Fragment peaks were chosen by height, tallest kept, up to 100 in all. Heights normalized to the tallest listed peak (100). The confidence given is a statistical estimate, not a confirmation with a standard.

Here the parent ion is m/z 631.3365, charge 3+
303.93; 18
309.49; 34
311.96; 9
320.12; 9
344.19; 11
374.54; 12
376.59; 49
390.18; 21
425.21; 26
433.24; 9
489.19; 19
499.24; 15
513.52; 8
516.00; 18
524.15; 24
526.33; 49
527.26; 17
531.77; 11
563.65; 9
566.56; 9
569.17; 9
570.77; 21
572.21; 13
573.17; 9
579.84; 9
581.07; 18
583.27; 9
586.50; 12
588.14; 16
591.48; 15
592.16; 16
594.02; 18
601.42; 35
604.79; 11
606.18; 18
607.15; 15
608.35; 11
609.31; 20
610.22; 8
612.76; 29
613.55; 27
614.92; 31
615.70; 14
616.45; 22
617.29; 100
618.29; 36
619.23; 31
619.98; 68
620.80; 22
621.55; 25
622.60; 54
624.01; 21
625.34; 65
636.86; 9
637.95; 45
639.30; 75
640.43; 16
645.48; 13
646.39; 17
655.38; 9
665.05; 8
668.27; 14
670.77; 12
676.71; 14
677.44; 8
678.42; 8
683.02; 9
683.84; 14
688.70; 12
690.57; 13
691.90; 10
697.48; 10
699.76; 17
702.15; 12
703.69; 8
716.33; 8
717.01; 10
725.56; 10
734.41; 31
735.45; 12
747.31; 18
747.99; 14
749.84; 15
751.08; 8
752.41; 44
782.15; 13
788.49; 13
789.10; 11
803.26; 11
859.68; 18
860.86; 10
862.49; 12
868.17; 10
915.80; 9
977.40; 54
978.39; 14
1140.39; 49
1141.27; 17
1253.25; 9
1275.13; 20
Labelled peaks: 639.30 (y5) | 625.34 (prec-H2O^3) | 977.40 (b6) | 1140.39 (b7) | 526.33 (y4) | 376.59 (y6^2) | 752.41 (y6) | 734.41 (b10^2) | 425.21 (y3) | 390.18 (b1) | 570.77 (b7^2) | 489.19 (b6^2) | 859.68 (b12^2) | 747.31 (b4) | 516.00 (y8^2) | 527.26 (y4 iso1) | 1141.27 (b7 iso1) | 640.43 (y5 iso1) | 978.39 (b6 iso1) | 683.84 (b9^2)
Matches: {"[TMT6plex]-C[Carbamidomethyl]PFIDDYILTLHR": "99%"}
Elemental formula: C84[13C]4H135N20[15N]O23S
Calculated mass: 1890.9865 Da
Precursor error: +0.6 ppm
Bonds covered: 9 of 12
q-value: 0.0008
Protein: Calcium/calmodulin-dependent protein kinase kinase 1 (Camkk1, Q8VBY2)
Residues: 351-363
Measured neutral mass: 1890.988 Da
Order taken from the database: P2-I4, L11-H12

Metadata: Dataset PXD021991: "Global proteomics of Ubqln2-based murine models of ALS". Species listed for the study: Homo sapiens and Mus musculus. Protease for the digest: trypsin. Note that fragmentation was by CID. Expect fragment mass errors of up to 0.5 m/z.